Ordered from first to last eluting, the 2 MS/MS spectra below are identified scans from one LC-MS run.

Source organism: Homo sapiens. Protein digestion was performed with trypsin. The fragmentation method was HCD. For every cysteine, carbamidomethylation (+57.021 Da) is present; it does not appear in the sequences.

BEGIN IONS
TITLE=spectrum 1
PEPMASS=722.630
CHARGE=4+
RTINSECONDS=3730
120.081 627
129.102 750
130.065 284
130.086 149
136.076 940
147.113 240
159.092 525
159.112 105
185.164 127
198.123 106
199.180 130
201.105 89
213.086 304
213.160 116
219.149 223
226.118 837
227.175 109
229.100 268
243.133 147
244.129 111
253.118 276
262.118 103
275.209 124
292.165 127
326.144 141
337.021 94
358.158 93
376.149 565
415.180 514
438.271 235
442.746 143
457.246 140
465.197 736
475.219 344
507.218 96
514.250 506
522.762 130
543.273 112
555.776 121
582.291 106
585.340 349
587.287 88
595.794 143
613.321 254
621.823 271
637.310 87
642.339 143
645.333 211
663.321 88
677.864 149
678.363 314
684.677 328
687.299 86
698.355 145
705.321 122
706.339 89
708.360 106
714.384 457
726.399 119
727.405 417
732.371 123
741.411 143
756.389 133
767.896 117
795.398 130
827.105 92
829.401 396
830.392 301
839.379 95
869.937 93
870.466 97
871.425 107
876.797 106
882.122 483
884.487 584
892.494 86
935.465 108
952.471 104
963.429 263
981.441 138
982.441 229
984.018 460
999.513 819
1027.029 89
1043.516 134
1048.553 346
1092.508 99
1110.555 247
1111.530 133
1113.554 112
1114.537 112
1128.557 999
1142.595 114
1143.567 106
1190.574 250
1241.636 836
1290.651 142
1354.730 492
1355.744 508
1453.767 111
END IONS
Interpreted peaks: 1128.557 (y9+); 136.076 (Imm-Y); 226.118 (b3-H2O+); 1241.636 (y10+); 999.513 (y8+); 129.102 (y1-H2O+); 120.081 (Imm-F); 884.487 (y7+); 159.092 (Imm-W); 415.180 (int. PMW); 1355.744 (y11+ 13C); 514.250 (int. PMWV); 1354.730 (y11+); 984.018 (y16++); 714.384 (y5+); 727.405 (y12++); 585.340 (y4+); 678.363 (y11++ 13C); 229.100 (int. PM); 1110.555 (y9-H2O+); 147.113 (y1+); 438.271 (y3+); 130.086 (y1-NH3+); 677.864 (y11++); 243.133 (int. LE); 442.746 (y7++); 1111.530 (y9-NH3+); 199.180 (int. LL-CO); 292.165 (int. YK); 185.164 (int. VL-CO); 275.209 (y2+); 555.776 (y9-H2O++); 726.399 (int. PMWVVL); 213.160 (int. VL); 543.273 (int. WKPM); 244.129 (b3+); 227.175 (int. LL); 708.360 (b12-H2O++); 262.118 (int. FN); 358.158 (int. LED); 201.105 (int. PM-CO)
Matches: {"GSVFNTWKPMWVVLLEDGIEFYKK via the M+1 peak": "90%"}
Elemental formula: C139H204N30O35S
Monoisotopic mass: 2885.4826 Da
Matched intensity: 57%
Source protein: Pleckstrin (PLEK, P08567)
Protein positions: 15-38
Order not fixed by the main ion series: G1-V3, F4-K8, P9-V12, G18-I19

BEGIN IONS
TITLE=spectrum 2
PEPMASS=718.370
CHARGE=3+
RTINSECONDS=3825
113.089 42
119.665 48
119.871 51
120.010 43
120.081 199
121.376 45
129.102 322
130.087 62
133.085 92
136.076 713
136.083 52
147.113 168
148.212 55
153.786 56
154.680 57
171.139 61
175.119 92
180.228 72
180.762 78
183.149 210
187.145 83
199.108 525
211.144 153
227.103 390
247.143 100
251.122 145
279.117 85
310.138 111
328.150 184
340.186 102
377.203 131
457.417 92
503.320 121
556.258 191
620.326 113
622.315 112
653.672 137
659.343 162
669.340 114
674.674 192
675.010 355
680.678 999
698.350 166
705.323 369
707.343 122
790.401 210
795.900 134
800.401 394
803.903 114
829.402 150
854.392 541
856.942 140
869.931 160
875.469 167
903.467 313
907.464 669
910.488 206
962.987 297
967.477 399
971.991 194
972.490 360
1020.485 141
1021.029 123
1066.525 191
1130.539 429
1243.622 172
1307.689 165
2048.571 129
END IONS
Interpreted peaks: 680.678 (y18+++); 136.076 (Imm-Y); 907.464 (y16++); 854.392 (y7+); 1130.539 (y9+); 967.477 (y8+); 800.401 (y14++); 972.490 (y17++ 13C); 129.102 (y1-H2O+); 962.987 (y17-H2O++); 183.149 (a2+); 910.488 (b9+); 971.991 (y17++); 556.258 (int. PETID); 328.150 (int. PET); 1243.622 (y10+); 147.113 (y1+); 875.469 (y16-CH4SO++); 1307.689 (y12-CH4SO+); 211.144 (b2+); 856.942 (y15++); 377.203 (y3+); 669.340 (b6+); 620.326 (y5+); 622.315 (y10++); 310.138 (int. PET-H2O); 340.186 (b3+); 130.087 (y1-NH3+)
Matches: {"LPETIDLGALYLSM(+15.99)KDTEK": "99%"}
Elemental formula: C95H157N21O33S
Monoisotopic mass: 2152.0973 Da
Matched intensity: 58%
Source protein: Pleckstrin (PLEK, P08567)
Protein positions: 120-138
Order not fixed by the main ion series: L7-A9, S13-M14, K15-D16, T17-E18